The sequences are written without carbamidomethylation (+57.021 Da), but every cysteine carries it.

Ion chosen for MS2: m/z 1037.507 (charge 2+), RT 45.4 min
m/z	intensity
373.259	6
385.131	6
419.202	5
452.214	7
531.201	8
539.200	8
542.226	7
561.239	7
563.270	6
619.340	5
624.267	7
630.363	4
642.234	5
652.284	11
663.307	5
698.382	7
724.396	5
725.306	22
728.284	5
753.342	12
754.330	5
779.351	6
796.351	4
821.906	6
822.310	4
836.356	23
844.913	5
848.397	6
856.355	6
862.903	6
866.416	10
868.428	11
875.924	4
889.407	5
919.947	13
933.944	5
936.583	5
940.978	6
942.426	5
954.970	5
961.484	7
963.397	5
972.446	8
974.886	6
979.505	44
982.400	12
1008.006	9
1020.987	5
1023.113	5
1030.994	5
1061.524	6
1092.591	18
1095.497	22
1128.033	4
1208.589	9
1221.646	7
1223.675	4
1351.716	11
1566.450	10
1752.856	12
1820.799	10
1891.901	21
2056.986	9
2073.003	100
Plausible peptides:
1) EAMGHNLIILQEGTDQSAF - 90%
PTMs: none | Formula: C89H140N24O31S | Explained intensity: 35% | Cleavages seen: 8 of 18 | Protein: Blue (Type 1) copper domain protein (Fjoh_2412, A5FH82) | Residues: 89-107 | Protein's organism: Flavobacterium johnsoniae | Cleavage: one end was not made by the enzyme | Residues the ladder does not order: E1-L7, Q11-E12, G13-D15, S17-A18
What each peak is:
* 452.214 = y4
* 725.306 = y7
* 982.400 = y9
* 1095.497 = y10
* 1208.589 = y11
* 753.342 = b7
* 866.416 = b8
* 979.505 = b9
* 1092.591 = b10
* 875.924 = b16++
* 954.970 = b18++
* 836.356 = y8-H2O
* 848.397 = b8-H2O
* 961.484 = b9-H2O
* 1891.901 = b18-NH3

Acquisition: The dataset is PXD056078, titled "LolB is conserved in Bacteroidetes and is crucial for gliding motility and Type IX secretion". Sample: Flavobacterium johnsoniae. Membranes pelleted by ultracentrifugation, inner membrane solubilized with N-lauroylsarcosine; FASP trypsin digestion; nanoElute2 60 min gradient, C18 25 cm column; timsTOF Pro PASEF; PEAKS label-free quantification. Enzyme: trypsin. Acquired on timsTOF Pro.